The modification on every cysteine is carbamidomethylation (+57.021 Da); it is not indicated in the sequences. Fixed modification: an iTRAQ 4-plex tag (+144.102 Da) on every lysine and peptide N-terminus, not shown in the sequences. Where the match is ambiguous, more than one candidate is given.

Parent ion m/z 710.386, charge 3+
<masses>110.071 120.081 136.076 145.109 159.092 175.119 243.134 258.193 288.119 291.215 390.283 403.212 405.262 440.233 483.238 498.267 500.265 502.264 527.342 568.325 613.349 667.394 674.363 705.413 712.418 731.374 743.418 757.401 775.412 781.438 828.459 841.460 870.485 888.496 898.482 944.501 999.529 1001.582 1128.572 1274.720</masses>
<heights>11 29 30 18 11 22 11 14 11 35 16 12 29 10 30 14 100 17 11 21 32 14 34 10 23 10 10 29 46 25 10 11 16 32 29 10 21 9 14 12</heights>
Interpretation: IFPGDTILETGEVIPPMR [0.99]
Molecular formula: C94[13C]3H157N22[15N]O28S
Calculated mass: 2128.1360 Da
Intensity explained: 67%
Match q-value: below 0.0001
Protein's organism: Mus musculus
What each peak is: y1 at 175.119, y3 at 403.212, y4 at 500.265, y5 at 613.349, y6 at 712.418, y7 at 841.460, y8 at 898.482, y9 at 999.529, y10 at 1128.572, b1 at 258.193, b2 at 405.262, b5 at 674.363, b6 at 775.412, b7 at 888.496, b8 at 1001.582, y4-NH3 at 483.238, b6-H2O at 757.401, b7-H2O at 870.485, internal LE at 243.134, internal ETG at 288.119, Imm-F at 120.081, intact tag at 145.109

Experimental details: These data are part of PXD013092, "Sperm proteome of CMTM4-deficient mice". Sample organism: Mus musculus. The digest was prepared with trypsin. Recorded on Q Exactive.